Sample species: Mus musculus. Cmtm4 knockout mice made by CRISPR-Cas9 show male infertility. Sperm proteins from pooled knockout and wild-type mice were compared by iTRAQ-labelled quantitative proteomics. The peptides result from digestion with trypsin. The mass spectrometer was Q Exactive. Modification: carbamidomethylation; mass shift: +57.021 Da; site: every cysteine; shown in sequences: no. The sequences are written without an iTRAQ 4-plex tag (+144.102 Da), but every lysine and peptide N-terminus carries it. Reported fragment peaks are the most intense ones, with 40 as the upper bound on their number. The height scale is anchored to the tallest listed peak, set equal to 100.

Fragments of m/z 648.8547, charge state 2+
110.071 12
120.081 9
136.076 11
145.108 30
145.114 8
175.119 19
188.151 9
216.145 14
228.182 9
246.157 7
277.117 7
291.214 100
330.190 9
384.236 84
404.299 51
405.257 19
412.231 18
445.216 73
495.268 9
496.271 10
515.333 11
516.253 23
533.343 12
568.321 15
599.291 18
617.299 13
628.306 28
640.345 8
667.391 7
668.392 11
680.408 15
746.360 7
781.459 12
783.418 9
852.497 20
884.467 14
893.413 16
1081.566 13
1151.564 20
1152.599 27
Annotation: 291.21 -> y(1) +K, 404.30 -> y(2) +I, 533.34 -> y(3) +E, 680.41 -> y(4) +F, 781.46 -> y(5) +T, 852.50 -> y(6) +A, 1081.57 -> y(8) +ND, 216.15 -> b(1) +A, 330.19 -> b(2) +N, 445.22 -> b(3) +D, 516.25 -> b(4) +A, 617.30 -> b(5) +T, 893.41 -> b(7) +FE, 515.33 -> y(3)-H2O, 599.29 -> b(5)-H2O, 746.36 -> b(6)-H2O, 188.15 -> a(1), 640.35 -> p-NH3 2+, 277.12 -> internal FE, 120.08 -> imm. F, 145.11 -> whole tag
Putative peptide: ANDATFEIK
Assignment confidence: 99%
Modifications: only the fixed ones | Monoisotopic mass: 1295.6965 Da | Mass error: -1.3 ppm | Intensity explained: 58% | Bond coverage: 8 of 8 | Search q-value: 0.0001 | Precursor neutral mass: 1295.695 Da